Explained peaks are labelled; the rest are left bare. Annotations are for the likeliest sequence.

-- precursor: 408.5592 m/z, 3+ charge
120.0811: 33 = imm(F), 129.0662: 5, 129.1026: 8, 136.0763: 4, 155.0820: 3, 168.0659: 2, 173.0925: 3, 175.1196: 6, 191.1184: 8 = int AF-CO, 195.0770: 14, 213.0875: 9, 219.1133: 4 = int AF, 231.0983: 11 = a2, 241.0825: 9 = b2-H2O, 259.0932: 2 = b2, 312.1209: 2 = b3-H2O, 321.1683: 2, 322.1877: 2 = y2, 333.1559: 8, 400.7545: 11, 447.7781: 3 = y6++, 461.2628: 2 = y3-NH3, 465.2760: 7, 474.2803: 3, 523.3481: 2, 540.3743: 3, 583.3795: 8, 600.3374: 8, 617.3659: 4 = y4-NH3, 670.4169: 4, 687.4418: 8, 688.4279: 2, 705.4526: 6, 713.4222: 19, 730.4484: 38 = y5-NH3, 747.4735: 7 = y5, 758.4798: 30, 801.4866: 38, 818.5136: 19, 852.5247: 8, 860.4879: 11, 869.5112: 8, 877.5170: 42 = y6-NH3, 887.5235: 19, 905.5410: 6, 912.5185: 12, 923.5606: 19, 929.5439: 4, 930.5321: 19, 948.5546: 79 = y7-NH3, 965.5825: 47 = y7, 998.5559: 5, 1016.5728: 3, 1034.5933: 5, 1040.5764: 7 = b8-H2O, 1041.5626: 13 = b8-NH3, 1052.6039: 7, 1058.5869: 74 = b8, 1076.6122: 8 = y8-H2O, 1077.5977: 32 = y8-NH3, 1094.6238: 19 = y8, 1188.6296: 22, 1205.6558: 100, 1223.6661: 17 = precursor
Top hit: EEAFLRRRF [near certain]
Molecular formula: C55H86N18O14; Calculated monoisotopic mass: 1222.6571 Da; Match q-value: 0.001; Species: Homo sapiens; Order not shown by the fragments: L5-R7

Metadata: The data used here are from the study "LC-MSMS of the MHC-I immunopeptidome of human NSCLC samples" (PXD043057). The sample material stems from Homo sapiens. The sample: material: lung tumor tissue; clinical group: non-small cell lung carcinoma; extract: MHC class I immunoprecipitation (W6/32), eluted peptides. Data were acquired on peptides that had not been treated with a protease. The peptides were measured on orbitrap.